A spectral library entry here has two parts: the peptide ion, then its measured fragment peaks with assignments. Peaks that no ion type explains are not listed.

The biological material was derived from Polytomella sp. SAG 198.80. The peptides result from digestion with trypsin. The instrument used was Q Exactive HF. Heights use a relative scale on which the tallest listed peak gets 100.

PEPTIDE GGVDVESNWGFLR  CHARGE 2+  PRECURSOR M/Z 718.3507
1) m/z=214.118 y=2 annotation=b3
2) m/z=261.156 y=2 annotation=int(FL)
3) m/z=329.144 y=8 annotation=b4
4) m/z=492.291 y=8 annotation=y4
5) m/z=678.371 y=7 annotation=y5
6) m/z=792.411 y=12 annotation=y6
7) m/z=879.443 y=60 annotation=y7
8) m/z=990.468 y=16 annotation=y8-H2O
9) m/z=1008.487 y=100 annotation=y8
10) m/z=1107.551 y=42 annotation=y9
11) m/z=1222.579 y=60 annotation=y10
Chance of being right: 99%